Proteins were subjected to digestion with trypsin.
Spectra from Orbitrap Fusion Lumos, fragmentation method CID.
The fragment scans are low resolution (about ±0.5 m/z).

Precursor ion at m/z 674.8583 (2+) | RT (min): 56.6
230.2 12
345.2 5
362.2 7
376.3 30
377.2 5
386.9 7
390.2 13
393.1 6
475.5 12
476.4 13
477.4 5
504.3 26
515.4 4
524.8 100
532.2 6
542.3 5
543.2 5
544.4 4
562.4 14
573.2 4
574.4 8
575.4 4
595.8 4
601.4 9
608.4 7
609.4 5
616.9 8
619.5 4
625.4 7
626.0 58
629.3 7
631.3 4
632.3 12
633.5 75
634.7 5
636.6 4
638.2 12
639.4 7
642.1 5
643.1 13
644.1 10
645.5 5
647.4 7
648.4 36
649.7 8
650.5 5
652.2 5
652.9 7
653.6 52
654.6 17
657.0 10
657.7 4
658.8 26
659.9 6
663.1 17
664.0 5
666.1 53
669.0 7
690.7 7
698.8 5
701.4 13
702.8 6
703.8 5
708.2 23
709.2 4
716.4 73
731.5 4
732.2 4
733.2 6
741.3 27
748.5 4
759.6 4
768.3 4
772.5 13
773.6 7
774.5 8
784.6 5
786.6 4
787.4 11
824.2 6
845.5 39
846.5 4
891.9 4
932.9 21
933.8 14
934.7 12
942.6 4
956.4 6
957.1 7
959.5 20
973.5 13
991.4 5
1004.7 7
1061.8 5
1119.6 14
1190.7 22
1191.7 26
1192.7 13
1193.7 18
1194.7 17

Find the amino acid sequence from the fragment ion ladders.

Since the precursor at m/z 674.8583 has charge 2+, its neutral mass is 1347.702 Da.

y series, read from the C-terminus, beginning at water plus a proton (19.018):
y1 376.3: +357.3 = K(+229.16)
y2 562.4: +186.1 = W
y3 633.5: +71.1 = A
y4 748.5: +115.0 = D
y5 845.5: +97.0 = P
y6 959.5: +114.0 = N
From the last y ion to the intact peptide (MH+): 389.2 = C(+57.02) with the terminal +229.16

The b series is read from the N-terminus and starts from a proton (1.007):
b1 390.2: +389.2 = C(+57.02) with the terminal +229.16
b2 504.3: +114.1 = N
b3 601.4: +97.1 = P
b4 716.4: +115.0 = D
b5 787.4: +71.0 = A
b6 973.5: +186.1 = W
Step from the last b ion to MH+ less water: 357.2 = K(+229.16)

The matched sequence, (tmt)-C(cam)NPDAWK(tmt), has a theoretical mass of 1347.701 Da.

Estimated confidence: 0.99
Ions assigned:
a1+ 362.2
y1+ 376.3
y1+ isotope 377.2
b1+ 390.2
a2+ 476.4
b2+ 504.3
y2+ 562.4
b3+ 601.4
y3+ 633.5
prec-H2O++ 666.1
b4+ 716.4
y4-NH3+ 731.5
y4+ 748.5
b5+ 787.4
y5+ 845.5
y5+ isotope 846.5
y6-NH3+ 942.6
b6-NH3+ 956.4
y6+ 959.5
b6+ 973.5